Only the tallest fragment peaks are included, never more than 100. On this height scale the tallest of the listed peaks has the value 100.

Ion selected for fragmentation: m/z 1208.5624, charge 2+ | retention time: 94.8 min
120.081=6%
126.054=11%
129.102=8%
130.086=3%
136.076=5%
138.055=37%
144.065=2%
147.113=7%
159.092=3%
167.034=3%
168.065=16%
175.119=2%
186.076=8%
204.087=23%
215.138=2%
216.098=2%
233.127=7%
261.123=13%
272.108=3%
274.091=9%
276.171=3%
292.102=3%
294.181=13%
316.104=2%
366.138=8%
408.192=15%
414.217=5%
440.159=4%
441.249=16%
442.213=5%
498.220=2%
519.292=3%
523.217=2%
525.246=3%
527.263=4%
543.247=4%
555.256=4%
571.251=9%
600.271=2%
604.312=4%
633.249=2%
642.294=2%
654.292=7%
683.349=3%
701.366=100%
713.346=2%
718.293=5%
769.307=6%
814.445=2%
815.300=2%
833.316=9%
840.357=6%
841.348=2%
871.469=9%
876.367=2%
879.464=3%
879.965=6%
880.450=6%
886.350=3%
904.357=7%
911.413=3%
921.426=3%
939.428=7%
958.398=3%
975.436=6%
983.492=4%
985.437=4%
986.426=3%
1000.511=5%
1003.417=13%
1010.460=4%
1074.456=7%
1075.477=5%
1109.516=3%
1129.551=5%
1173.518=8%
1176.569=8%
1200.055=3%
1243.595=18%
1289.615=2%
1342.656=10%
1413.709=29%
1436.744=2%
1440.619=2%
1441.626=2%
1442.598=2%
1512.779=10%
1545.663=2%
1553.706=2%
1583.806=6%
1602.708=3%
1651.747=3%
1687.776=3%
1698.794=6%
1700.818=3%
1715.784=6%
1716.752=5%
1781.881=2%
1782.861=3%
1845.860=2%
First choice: C[Pyro-carbamidomethyl]KGLEM[Oxidation]DAVAVNEEGIPYFFK
Assignment confidence: 70%
Observed mass: 2415.110 Da
Peak labels: 120.08 (imm(F)), 129.10 (y1-H2O), 130.09 (y1-NH3), 136.08 (imm(Y)), 147.11 (y1), 233.13 (PY-CO internal), 261.12 (PY internal), 272.11 (b2), 276.17 (y2-H2O), 294.18 (y2), 408.19 (PYF internal), 414.22 (a4), 441.25 (y3), 442.21 (b4), 555.26 (PYFF internal), 571.25 (b5), 604.31 (y4), 654.29 (b6-CH4SO), 701.37 (y5), 718.29 (b6), 814.45 (y6), 815.30 (b7-H2O), 833.32 (b7), 840.36 (b8-CH4SO), 871.47 (y7), 886.35 (b8-H2O), 904.36 (b8), 939.43 (b9-CH4SO), 983.49 (y8-NH3), 1000.51 (y8), 1003.42 (b9), 1010.46 (b10-CH4SO), 1074.46 (b10), 1129.55 (y9), 1173.52 (b11), 1176.57 (precursor-CH4SO 2+), 1200.06 (precursor-NH3 2+), 1243.60 (y10), 1342.66 (y11), 1413.71 (y12), 1512.78 (y13), 1545.66 (b14), 1583.81 (y14), 1602.71 (b15), 1715.78 (b16), 1781.88 (y16-CH4SO), 1845.86 (y16)

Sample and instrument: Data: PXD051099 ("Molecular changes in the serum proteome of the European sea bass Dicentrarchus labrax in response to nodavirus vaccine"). Origin (species): Dicentrarchus labrax. Experimental condition: material: blood serum. The protease used was trypsin. Note that the instrument was Orbitrap Exploris 480.